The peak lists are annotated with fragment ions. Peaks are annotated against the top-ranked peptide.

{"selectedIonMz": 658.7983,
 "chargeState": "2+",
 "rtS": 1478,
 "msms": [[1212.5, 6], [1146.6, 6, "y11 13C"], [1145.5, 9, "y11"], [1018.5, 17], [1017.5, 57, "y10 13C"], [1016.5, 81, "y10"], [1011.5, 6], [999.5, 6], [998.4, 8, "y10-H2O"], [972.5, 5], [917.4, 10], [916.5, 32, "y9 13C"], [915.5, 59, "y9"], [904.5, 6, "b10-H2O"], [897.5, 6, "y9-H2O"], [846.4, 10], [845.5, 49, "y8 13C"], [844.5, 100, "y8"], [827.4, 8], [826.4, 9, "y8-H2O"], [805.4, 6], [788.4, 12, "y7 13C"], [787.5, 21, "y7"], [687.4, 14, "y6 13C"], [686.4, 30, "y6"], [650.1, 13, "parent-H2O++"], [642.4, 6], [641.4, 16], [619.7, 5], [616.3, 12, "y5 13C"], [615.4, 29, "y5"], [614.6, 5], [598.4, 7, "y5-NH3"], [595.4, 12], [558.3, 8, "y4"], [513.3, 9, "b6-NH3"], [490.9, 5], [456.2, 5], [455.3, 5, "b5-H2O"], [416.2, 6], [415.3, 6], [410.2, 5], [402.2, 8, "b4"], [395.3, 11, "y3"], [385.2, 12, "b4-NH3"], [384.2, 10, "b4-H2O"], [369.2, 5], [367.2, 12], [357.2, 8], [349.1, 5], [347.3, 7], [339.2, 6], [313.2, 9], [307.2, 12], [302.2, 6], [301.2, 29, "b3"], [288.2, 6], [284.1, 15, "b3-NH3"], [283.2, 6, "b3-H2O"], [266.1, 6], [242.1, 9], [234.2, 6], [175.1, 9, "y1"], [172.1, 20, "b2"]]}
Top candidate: NGETAGTAGYGYR
ID confidence: 99%
Modifications: none
Calculated mass: 1315.5793 Da
Precursor mass error: +2.1 ppm
Intensity explained: 74%
Precursor neutral mass: 1315.582 Da
Order not fixed by the main ion series: N1-G2, G11-Y12

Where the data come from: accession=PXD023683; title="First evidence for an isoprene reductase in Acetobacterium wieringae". Recorded for this sample: organism: enrichment culture (Acetobacterium wieringae and Comamonas sp.); material: cells; medium: H2/bicarbonate minimal medium; treatment: isoprene; time: 10 days. Protein cleavage by trypsin. Precursors were fragmented using HCD; instrument: Orbitrap Fusion Lumos. Low-resolution MS/MS; allow 0.5 m/z on fragment masses.